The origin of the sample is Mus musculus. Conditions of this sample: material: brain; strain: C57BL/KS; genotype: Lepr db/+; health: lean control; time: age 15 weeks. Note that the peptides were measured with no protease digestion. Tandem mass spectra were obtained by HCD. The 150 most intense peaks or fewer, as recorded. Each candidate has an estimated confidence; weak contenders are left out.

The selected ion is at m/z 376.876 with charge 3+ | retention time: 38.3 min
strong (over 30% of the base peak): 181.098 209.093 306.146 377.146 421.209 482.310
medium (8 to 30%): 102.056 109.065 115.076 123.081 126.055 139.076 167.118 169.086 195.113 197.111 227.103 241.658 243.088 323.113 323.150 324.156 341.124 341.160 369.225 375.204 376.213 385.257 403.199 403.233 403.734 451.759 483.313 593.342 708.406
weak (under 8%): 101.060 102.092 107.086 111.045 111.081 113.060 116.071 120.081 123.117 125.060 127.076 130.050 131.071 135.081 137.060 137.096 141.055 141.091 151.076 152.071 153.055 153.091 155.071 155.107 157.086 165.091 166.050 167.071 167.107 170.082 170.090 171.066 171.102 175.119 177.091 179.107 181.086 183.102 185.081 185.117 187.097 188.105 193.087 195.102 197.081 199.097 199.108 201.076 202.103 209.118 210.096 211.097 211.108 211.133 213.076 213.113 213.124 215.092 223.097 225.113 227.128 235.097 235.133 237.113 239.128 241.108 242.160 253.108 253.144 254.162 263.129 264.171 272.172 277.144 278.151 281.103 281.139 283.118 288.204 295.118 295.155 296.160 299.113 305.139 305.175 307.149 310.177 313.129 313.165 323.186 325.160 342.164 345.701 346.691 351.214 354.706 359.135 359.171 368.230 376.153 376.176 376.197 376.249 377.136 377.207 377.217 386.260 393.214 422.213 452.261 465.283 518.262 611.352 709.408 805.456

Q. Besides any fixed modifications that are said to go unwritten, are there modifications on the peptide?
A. None to report.

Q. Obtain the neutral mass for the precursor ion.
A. That works out to 1127.606 Da: (m/z − 1.00728) × 3.

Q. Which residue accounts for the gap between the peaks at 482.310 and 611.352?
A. The gap amounts to 129.042; the matching residue is glutamate (E) at residue mass 129.043.

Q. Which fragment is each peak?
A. 288.204 y2 +RI, 385.257 y3 +P, 482.310 y4 +P, 241.658 y4^2, 611.352 y5 +E, 708.406 y6 +P, 354.706 y6^2, 805.456 y7 +P, 403.233 y7^2, 451.759 y8^2 +P, 227.103 b2 +EP, 324.156 b3 +P, 421.209 b4 +P, 518.262 b5 +P, 368.230 y3-NH3, 465.283 y4-NH3, 593.342 y5-H2O, 345.701 y6-H2O^2, 209.093 b2-H2O, 306.146 b3-H2O, 403.199 b4-H2O, 102.056 a1, 199.108 a2, 393.214 a4, 167.118 int(PP-CO), 195.113 int(PP), 254.162 int(PR), 351.214 int(PPR), 210.096 b2-H2O 13C, 242.160 y4^2 13C, 307.149 b3-H2O 13C, 325.160 b3 13C, 386.260 y3 13C, 403.734 y7^2 13C, 422.213 b4 13C, 452.261 y8^2 13C, 483.313 y4 13C, 709.408 y6 13C

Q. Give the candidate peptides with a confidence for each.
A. EPPPPEPPRI (confidence 0.99)